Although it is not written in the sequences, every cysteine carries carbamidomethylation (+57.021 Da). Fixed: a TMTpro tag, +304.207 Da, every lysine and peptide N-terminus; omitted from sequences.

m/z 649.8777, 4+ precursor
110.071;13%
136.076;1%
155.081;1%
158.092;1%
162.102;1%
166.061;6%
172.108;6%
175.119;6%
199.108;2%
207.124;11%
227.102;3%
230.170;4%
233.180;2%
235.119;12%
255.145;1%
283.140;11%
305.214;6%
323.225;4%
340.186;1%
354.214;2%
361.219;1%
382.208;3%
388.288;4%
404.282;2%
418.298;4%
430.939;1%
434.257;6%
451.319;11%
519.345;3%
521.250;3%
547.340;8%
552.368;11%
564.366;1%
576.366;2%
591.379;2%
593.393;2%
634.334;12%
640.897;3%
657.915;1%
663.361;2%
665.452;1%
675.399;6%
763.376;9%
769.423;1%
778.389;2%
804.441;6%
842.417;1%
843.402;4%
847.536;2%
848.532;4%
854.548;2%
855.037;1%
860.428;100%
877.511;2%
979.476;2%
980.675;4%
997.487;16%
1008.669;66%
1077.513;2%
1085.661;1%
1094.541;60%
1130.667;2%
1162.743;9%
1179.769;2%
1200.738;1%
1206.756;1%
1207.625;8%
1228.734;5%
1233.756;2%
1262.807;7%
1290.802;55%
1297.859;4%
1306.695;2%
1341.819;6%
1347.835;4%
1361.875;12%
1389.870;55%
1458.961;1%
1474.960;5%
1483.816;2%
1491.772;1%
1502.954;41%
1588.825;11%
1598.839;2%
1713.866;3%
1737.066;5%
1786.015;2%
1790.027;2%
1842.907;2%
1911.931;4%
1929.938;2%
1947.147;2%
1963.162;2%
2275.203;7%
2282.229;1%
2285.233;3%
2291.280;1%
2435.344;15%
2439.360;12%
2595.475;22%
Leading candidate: LTGKPGQVLPHPELCSVR
Confidence: high, 99%
Modifications: only the fixed ones | Molecular formula: C103[13C]14H196N28[15N]4O31S | Precursor error: +0.0 ppm | Explained intensity: 73% | Bond coverage: 16 of 17 | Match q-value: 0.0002 | Taxon: Rattus norvegicus
Ions assigned: 110.07 = H immonium, 155.08 = PG internal, 158.09 = y1-NH3, 172.11 = y3-H2O^2, 175.12 = y1, 199.11 = PE-CO internal, 207.12 = PH-CO internal, 227.10 = PE internal, 235.12 = PH internal, 283.14 = PGQ internal, 305.21 = intact tag, 340.19 = PEL internal, 361.22 = y3, 382.21 = PGQV internal, 418.30 = b1, 519.35 = b2, 521.25 = y4, 576.37 = b3, 591.38 = TGK internal, 634.33 = y5, 763.38 = y6, 842.42 = y7-H2O, 843.40 = y7-NH3, 860.43 = y7, 979.48 = y8-H2O, 980.68 = a4, 997.49 = y8, 1008.67 = b4, 1077.51 = y9-NH3, 1094.54 = y9, 1162.74 = b6, 1207.63 = y10, 1262.81 = a7, 1290.80 = b7, 1306.70 = y11, 1361.88 = a8, 1389.87 = b8, 1474.96 = a9, 1491.77 = y13, 1502.95 = b9, 1588.83 = y14, 1737.07 = b11, 1963.16 = b13

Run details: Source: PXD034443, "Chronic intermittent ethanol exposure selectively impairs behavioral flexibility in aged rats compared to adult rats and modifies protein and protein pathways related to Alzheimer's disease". Sample: Rattus norvegicus. The sample: material: hippocampus; time: young adult (8 weeks old at start); tmt mix: ethanol gavage and water gavage rats; fraction: 16. The proteins had been digested by trypsin. The measurements were made on Q Exactive HF.